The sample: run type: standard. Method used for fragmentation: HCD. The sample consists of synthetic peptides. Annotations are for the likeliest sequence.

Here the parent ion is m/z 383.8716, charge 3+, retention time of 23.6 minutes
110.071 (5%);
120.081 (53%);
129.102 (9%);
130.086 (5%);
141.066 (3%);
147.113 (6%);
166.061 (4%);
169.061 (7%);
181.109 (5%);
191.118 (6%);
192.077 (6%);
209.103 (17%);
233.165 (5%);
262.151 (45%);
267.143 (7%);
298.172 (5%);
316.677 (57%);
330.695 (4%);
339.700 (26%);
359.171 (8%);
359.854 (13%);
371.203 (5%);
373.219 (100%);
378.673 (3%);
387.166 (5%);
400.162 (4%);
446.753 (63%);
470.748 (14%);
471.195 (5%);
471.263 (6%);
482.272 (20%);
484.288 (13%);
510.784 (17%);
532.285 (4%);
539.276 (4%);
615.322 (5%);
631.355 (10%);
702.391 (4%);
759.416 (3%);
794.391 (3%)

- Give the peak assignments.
  y6(2+) at 373.219, y7(2+) at 446.753, y5(2+) at 316.677, Imm-F at 120.081, y2 at 262.151, y8(2+) at 482.272, y9(2+) at 510.784, internal IVRD at 484.288, y3-H2O at 359.171, y4(2+) at 267.143, b2-H2O at 169.061, y7(3+) at 298.172, y5-NH3 at 615.322, internal VRD at 371.203, b4-H2O at 387.166

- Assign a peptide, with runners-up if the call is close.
  EGAFIVRDSR - 0.99